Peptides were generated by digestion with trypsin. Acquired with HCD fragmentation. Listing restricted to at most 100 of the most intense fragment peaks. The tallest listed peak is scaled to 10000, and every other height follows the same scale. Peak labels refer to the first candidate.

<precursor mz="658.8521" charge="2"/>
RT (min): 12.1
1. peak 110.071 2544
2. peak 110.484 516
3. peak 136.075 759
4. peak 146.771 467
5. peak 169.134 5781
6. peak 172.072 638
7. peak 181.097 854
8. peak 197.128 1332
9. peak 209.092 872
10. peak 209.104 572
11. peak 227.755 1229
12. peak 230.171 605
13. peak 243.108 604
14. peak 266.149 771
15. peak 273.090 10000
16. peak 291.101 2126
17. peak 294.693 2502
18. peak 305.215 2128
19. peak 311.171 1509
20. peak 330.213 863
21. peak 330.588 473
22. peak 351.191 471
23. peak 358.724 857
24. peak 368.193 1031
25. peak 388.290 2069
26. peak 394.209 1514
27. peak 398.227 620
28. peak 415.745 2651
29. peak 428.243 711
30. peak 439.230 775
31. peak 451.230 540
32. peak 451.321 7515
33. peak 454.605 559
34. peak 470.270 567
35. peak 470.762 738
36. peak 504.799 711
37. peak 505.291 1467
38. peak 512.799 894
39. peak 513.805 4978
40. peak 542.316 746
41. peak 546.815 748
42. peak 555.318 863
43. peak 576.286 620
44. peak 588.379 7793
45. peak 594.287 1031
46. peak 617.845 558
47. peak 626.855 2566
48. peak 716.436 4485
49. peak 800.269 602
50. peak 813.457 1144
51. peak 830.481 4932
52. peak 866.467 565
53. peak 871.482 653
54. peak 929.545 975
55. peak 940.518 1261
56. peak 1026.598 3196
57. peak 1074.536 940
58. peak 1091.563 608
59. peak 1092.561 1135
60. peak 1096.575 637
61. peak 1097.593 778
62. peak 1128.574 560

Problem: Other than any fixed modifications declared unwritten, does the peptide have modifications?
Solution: Yes, it bears acetylation on the N-terminus, oxidation on M2 and a TMTpro tag on K9.

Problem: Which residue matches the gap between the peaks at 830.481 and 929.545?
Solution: Taking the difference yields 99.064, in agreement with valine (V), residue mass 99.068.

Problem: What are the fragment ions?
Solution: [(451.321, "y1"), (588.379, "y2"), (716.436, "y4"), (358.724, "y4^2+"), (830.481, "y5"), (415.745, "y5^2+"), (929.545, "y6"), (1026.598, "y7"), (513.805, "y7^2+"), (291.101, "b2"), (813.457, "y5-17"), (505.291, "y7-17^2+"), (273.090, "b2-18"), (594.287, "b6-64"), (626.855, "precursor-64^2+"), (169.134, "internal PV-28"), (172.072, "internal NG"), (197.128, "internal PV"), (209.104, "internal AH"), (243.108, "internal NGA"), (311.171, "internal PVN"), (368.193, "internal PVNG"), (439.230, "internal PVNGA"), (576.286, "internal PVNGAH"), (110.071, "immonium H"), (305.215, "tag ion")]

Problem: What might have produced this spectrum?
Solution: (ac)-TM(ox)PVNGAHK(tmtpro) 99%